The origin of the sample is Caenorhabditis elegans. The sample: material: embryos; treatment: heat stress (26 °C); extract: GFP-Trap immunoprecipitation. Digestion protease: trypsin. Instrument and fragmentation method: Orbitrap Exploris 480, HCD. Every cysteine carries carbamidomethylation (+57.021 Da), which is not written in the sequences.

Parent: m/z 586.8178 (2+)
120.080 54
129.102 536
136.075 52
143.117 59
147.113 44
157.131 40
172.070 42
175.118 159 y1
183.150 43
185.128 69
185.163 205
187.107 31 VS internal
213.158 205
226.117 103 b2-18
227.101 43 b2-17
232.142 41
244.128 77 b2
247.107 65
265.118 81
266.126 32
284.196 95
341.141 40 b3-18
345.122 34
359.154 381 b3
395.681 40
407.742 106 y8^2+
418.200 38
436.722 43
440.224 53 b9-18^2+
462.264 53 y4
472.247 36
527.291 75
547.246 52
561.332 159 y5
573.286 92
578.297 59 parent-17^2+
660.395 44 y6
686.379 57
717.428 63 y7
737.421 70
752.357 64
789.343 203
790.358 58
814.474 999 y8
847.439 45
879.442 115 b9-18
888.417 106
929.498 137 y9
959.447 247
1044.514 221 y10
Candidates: {"KDDPGVVSVTR": 0.99}
Modifications: none; Chemical formula: C49H85N15O18; Calculated mass: 1171.6197 Da; Explained intensity: 49%; Observed mass: 1171.621 Da